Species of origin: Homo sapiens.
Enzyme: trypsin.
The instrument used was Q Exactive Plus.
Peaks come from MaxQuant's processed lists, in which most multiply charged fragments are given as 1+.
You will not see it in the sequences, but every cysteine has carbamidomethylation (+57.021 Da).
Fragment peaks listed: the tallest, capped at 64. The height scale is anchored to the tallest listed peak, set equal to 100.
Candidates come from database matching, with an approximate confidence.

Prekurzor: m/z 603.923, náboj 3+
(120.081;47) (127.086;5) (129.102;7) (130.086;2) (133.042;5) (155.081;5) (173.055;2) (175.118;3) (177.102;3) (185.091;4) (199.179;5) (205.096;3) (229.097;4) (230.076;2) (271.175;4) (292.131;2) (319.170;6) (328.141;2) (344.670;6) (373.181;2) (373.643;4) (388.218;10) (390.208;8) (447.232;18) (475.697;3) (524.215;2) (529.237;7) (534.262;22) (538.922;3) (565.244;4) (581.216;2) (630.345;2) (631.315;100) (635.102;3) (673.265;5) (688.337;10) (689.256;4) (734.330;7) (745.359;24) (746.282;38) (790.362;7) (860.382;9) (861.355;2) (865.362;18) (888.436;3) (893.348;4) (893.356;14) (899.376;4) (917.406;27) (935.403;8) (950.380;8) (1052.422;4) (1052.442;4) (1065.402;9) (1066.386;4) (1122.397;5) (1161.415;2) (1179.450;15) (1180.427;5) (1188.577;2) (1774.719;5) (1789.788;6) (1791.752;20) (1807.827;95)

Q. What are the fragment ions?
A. 120.081: Imm-F | 127.086: int. GP-28 | 133.042: Imm-C(cam) | 155.081: int. GP | 173.055: int. GD | 175.118: y1 | 177.102: int. GF-28 | 185.091: int. PS | 205.096: int. GF | 230.076: int. GDG | 319.170: y3 | 344.670: y8^2 | 373.181: y9^2 | 373.643: b7^2 | 390.208: y4 | 447.232: y5 | 475.697: b9^2 | 529.237: b5 | 534.262: y6 | 581.216: b12-18^2 | 631.315: y7 | 673.265: b14-18^2 | 688.337: y8 | 689.256: b6 | 745.359: y9 | 746.282: b7 | 860.382: y10 | 861.355: y18-17^2 | 865.362: a8 | 893.356: b8 | 917.406: y11 | 950.380: b9 | 1065.402: b10 | 1179.450: b12

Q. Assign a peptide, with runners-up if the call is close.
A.
- AREGDCGFGDGGPSGASGR (prob. 0.99)